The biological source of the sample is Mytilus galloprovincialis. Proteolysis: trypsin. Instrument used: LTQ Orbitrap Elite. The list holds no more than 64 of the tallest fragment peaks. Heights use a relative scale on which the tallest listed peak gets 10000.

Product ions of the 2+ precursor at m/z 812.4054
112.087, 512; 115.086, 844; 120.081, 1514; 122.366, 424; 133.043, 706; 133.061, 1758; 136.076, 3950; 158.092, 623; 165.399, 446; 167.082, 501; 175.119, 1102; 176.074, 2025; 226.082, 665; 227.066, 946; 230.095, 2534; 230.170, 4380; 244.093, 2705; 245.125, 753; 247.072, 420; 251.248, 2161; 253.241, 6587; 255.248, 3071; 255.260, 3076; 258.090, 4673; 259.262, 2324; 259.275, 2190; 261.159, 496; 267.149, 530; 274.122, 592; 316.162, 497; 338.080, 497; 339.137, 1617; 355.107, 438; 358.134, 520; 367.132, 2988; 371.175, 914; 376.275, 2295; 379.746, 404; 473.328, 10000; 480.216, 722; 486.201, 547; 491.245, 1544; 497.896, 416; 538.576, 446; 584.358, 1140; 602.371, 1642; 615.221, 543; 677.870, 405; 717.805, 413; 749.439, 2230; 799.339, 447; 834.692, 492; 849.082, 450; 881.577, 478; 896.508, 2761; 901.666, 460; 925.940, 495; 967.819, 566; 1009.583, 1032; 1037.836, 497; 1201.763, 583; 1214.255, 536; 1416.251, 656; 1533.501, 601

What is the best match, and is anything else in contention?
* DQNPC[+57.0215]IFFEPK[+229.1629] (firm, 99%)

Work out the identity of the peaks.
473.328 -> y2+; 230.170 -> tag ion; 896.508 -> y5+; 244.093 -> b2+; 376.275 -> y1+; 749.439 -> y4+; 602.371 -> y3+; 120.081 -> immonium F; 584.358 -> y3-H2O+; 1009.583 -> y6+; 227.066 -> b2-NH3+; 371.175 -> internal PC[+57.0215]I; 133.043 -> immonium C(cam); 226.082 -> b2-H2O+; 615.221 -> b5+; 358.134 -> b3+

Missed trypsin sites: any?
No site was missed.

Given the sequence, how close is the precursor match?
The theoretical m/z is 812.4056, which gives an error of -0.2 ppm.